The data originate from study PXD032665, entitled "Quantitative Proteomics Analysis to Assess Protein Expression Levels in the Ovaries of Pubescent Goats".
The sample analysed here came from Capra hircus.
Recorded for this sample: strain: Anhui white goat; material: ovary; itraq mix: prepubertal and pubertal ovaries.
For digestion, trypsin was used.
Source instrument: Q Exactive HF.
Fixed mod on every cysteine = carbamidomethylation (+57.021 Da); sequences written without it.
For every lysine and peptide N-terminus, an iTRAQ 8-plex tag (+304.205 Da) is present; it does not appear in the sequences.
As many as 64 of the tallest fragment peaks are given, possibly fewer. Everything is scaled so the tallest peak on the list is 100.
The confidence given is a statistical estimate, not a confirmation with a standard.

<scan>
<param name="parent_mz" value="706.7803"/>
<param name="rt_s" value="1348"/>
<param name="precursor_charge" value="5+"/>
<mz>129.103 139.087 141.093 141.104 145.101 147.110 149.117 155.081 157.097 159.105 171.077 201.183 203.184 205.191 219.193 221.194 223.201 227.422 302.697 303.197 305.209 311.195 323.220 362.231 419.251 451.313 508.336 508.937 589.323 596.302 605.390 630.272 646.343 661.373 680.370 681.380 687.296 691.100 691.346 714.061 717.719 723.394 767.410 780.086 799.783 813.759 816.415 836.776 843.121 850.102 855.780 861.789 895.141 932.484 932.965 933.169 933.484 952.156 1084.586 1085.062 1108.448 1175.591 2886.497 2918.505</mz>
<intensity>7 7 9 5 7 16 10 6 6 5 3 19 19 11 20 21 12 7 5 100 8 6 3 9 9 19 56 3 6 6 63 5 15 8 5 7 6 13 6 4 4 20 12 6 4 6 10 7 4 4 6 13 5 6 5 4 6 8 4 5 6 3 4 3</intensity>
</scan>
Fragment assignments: no assignments
Putative IDs: not identified
Neutral mass: 3528.865 Da